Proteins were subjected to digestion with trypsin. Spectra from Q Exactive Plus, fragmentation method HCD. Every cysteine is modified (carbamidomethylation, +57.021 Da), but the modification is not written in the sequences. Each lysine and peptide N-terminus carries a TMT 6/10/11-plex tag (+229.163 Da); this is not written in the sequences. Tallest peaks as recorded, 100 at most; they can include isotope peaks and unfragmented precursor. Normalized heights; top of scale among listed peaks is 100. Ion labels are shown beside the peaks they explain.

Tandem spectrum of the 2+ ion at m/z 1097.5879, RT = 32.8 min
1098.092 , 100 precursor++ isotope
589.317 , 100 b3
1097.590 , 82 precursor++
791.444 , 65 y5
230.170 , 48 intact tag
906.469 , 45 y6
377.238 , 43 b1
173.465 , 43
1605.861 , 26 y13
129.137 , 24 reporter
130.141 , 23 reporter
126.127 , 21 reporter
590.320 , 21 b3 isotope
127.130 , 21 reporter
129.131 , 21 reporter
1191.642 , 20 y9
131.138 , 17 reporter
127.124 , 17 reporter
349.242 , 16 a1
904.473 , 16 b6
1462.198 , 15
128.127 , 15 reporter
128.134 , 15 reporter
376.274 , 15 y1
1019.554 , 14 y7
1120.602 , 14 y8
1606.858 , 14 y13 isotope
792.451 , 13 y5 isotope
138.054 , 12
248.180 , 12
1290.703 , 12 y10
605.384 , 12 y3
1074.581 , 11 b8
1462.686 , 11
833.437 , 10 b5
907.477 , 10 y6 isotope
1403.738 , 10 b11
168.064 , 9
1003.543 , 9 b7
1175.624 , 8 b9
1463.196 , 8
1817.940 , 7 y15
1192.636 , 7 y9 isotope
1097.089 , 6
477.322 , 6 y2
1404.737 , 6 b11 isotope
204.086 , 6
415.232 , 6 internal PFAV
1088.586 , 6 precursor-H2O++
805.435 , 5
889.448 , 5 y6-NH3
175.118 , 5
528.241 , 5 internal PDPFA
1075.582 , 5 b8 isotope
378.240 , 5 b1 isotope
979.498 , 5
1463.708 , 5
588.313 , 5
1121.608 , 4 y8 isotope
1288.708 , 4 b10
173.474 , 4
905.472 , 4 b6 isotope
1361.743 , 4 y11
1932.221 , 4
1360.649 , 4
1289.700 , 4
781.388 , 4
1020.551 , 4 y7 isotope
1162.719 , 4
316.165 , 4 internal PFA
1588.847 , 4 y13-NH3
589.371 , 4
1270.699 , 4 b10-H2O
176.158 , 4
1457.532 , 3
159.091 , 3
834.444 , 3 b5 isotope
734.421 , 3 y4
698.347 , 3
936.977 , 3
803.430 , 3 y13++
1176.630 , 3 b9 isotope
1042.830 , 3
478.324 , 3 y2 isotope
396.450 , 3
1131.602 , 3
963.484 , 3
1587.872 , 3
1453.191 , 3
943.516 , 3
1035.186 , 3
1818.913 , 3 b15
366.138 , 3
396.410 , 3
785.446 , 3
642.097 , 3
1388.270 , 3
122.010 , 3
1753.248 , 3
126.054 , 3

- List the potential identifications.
  FPDPFAVATIN[Deamidated]GEQTK
Assignment confidence: secure
Could also be: none

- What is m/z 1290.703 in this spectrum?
  The signal at m/z 1290.703 corresponds to y10, namely the last 10 residues (VATINGEQTK), charge 1+.

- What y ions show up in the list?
  y1, y2, y3, y4, y5, y6, y7, y8, y9, y10, y11, y13 and y15.

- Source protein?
  E3 ubiquitin-protein ligase RSP5 (RSP5, G0S9J5, Chaetomium thermophilum), residues 34 to 49.